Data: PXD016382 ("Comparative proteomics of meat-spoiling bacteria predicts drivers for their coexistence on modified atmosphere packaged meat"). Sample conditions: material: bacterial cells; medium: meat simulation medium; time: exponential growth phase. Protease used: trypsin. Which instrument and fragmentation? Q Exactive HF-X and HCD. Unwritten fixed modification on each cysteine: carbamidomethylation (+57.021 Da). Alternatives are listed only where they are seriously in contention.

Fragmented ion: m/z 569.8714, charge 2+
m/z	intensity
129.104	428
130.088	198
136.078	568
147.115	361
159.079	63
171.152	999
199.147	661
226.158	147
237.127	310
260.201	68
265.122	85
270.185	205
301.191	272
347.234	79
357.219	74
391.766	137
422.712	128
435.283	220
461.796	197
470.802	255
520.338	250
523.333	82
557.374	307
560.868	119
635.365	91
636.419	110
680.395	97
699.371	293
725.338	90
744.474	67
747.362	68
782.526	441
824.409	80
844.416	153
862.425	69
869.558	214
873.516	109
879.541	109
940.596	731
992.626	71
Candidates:
1. VVASPKPISIK 99%
Molecular formula: C53H95N13O14 | Theoretical neutral mass: 1137.7121 Da | Error: +14.1 ppm | Cleavages seen: 8 of 10 | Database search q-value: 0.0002 | Protein match: Carbamate kinase (arcC, A0AAW8RBD1) | Residues: 162-172 | Precursor neutral mass: 1137.728 Da | Stretches of unproven order: P5-K6, P7-I8
Matched peaks: 147.115 (y1), 260.201 (y2), 347.234 (y3), 557.374 (y5), 782.526 (y7), 391.766 (y7(2+)), 869.558 (y8), 435.283 (y8(2+)), 940.596 (y9), 470.802 (y9(2+)), 520.338 (y10(2+)), 199.147 (b2), 270.185 (b3), 357.219 (b4), 879.541 (b9), 992.626 (b10), 129.104 (y1-18), 130.088 (y1-17), 461.796 (y9-18(2+)), 171.152 (a2), 560.868 (precursor-18(2+)), 159.079 (internal-AS), 226.158 (internal-PK), 523.333 (internal-PKPIS), 636.419 (internal-PKPISI)